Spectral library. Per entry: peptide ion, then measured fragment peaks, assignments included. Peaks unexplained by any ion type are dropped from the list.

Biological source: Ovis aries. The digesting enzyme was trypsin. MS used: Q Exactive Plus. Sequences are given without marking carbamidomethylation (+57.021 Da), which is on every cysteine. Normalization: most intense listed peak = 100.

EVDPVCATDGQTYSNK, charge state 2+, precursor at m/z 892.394
129.102	36	y1-H2O
130.086	8	y1-NH3
133.043	10	immonium C(cam)
136.076	8	immonium Y
147.113	13	y1
169.133	73	PV-CO internal
185.092	10	DP-CO internal
197.128	27	PV internal
201.123	37	a2
211.107	25	b2-H2O
213.087	18	DP internal
232.075	10	CA internal
244.129	8	y2-NH3
261.156	18	y2
312.155	18	VDP internal
326.134	20	b3-H2O
348.188	35	y3
357.159	29	PVC internal
402.162	9	TDGQ internal
423.186	20	b4-H2O
428.196	11	PVCA internal
441.199	8	b4
511.252	30	y4
522.260	8	b5-H2O
612.298	35	y5
644.270	12	PVCATD internal
720.822	10	y13^2
797.377	52	y7
912.403	36	y8
996.421	8	y9-NH3
1013.451	63	y9
1067.474	9	y10-NH3
1084.490	59	y10
1226.506	14	y11-H2O
1227.498	24	y11-NH3
1244.521	100	y11
1343.590	17	y12
1440.647	26	y13
1555.660	8	y14
Estimated probability: 0.99

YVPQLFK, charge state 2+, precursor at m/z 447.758
70.066	26	immonium P
72.081	22	immonium V
84.045	3	immonium Q-NH3
84.081	8	immonium K-NH3
86.097	20	immonium L/I
101.071	2	immonium Q
120.081	10	immonium F
129.102	11	y1-H2O
130.086	6	y1-NH3
136.076	100	immonium Y
147.113	10	y1
198.123	4	PQ-CO internal
226.118	35	PQ internal
233.164	2	LF-CO internal
235.144	63	a2
242.151	2	QL internal
261.159	1	LF internal
263.138	5	b2
276.170	2	y2-H2O
294.181	7	y2
316.692	9	y5^2
339.202	23	PQL internal
407.265	12	y3
486.270	4	PQLF internal
517.309	2	y4-H2O
518.297	4	y4-NH3
535.327	3	y4
632.375	20	y5
Estimated probability: 0.98